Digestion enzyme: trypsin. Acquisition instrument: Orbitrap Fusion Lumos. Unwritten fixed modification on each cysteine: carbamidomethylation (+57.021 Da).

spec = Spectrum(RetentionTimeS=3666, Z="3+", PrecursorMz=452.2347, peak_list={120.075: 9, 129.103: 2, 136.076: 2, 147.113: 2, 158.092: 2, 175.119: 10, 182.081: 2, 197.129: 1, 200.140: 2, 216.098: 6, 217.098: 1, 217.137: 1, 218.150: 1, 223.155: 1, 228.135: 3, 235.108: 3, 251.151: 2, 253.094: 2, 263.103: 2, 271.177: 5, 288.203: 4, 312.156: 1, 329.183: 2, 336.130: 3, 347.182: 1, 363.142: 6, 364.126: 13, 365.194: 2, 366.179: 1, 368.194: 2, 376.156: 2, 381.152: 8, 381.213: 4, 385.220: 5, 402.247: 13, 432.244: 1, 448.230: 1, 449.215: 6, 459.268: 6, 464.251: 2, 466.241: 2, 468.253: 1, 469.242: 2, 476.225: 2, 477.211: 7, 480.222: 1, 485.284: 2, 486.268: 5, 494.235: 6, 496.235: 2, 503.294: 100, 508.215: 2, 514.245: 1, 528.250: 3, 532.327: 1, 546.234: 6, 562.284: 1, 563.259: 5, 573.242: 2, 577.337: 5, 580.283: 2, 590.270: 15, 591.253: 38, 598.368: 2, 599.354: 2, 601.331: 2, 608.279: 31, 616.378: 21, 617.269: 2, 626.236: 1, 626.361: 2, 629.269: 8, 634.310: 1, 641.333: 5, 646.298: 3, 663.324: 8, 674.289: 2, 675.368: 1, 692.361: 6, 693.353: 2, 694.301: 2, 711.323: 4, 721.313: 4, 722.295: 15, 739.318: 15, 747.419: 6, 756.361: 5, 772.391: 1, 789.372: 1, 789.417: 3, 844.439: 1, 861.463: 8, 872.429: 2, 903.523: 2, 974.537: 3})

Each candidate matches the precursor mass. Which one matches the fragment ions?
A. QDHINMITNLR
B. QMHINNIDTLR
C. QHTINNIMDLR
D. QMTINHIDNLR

A - QDHINMITNLR. Ion types: b and y; matched: 12 for A, 2 for B, 2 for C and 3 for D.

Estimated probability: 0.99
Fragment matches: y1-NH3 = 158.092 | y1 = 175.119 | int. IN-CO = 200.140 | a2 = 216.098 | int. HI-CO = 223.155 | int. IN = 228.135 | int. HI = 251.151 | int. DH = 253.094 | y2-NH3 = 271.177 | y2 = 288.203 | int. ITN = 329.183 | b3-H2O = 363.142 | b3-NH3 = 364.126 | int. HIN = 365.194 | int. DHI = 366.179 | b3 = 381.152 | y3-NH3 = 385.220 | y3 = 402.247 | a4 = 466.241 | b4-H2O = 476.225 | b4-NH3 = 477.211 | int. DHIN = 480.222 | y4-H2O = 485.284 | y4-NH3 = 486.268 | b4 = 494.235 | int. HINM = 496.235 | y4 = 503.294 | a5 = 580.283 | b5-H2O = 590.270 | b5-NH3 = 591.253 | y5-H2O = 598.368 | y5-NH3 = 599.354 | b5 = 608.279 | y5 = 616.378 | a6 = 711.323 | b6-H2O = 721.313 | b6-NH3 = 722.295 | b6 = 739.318 | y6 = 747.419 | y7-NH3 = 844.439 | y7 = 861.463 | y8 = 974.537